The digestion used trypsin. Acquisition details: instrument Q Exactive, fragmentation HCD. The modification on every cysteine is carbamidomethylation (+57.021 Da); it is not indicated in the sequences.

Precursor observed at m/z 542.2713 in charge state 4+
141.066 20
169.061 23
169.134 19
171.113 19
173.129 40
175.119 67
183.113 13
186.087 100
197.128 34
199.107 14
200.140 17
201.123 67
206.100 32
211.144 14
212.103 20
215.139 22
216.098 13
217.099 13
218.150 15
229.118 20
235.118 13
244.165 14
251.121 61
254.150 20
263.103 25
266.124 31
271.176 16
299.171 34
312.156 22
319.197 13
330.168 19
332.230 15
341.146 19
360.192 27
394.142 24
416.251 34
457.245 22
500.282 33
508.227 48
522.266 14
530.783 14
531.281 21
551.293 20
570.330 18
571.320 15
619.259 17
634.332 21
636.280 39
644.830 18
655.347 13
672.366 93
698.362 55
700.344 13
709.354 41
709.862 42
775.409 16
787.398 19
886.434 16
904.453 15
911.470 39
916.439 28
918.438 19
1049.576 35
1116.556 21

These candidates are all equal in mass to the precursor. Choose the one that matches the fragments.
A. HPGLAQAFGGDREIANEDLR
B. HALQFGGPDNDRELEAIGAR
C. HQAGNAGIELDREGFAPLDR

(C)
b and y ions that find a matching peak: 2 for A, 1 for B and 12 for C.

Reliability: confident, 99%
Ion assignments: y1 (175.119), b2 (266.124), y4 (500.282), b5 (508.227), y9-NH3^2 (522.266), y9^2 (530.783), y5 (571.320), b7-NH3 (619.259), y18^3 (634.332), b7 (636.280), y11^2 (644.830), y12-H2O^2 (700.344), y12^2 (709.354), y12^2+i (709.862), y7 (775.409), y8-H2O (886.434), y8 (904.453)
Another precursor seems to contribute: MFDITVEDPNEKGK (3+), giving y3 (332.230), b3 (394.142), y6 (672.366), y7 (787.398), y8 (916.439), y10 (1116.556)